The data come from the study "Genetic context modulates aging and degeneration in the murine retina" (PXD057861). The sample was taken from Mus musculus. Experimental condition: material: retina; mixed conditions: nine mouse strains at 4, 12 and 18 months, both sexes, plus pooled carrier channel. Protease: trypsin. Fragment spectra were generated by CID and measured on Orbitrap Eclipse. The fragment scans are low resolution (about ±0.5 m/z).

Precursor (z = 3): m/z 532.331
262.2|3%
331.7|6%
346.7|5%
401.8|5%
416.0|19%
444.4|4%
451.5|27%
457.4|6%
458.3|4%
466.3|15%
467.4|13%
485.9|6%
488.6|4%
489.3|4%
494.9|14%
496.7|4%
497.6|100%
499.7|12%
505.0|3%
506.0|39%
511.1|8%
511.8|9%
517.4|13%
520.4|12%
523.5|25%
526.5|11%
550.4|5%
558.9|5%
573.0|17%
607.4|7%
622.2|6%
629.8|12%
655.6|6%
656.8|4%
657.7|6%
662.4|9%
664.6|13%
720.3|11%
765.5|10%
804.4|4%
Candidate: (tmtpro)-DELIRNVK(tmtpro)
P(correct): 95%
Chemical formula: C58[13C]14H125N15[15N]4O20
Calculated monoisotopic mass: 1593.9699 Da
Backbone bonds with an ion: 4 of 7
Source protein: 116 kDa U5 small nuclear ribonucleoprotein component (Eftud2, O08810)
Organism: Mus musculus
Precursor neutral mass: 1593.971 Da
Stretches of unproven order: D1-L3, I4-R5
Fragment ions:
451.5,y1
550.4,y2
664.6,y3
662.4,b3
466.3,b5 2+
523.5,b6 2+
573.0,b7 2+
526.5,p-H2O 3+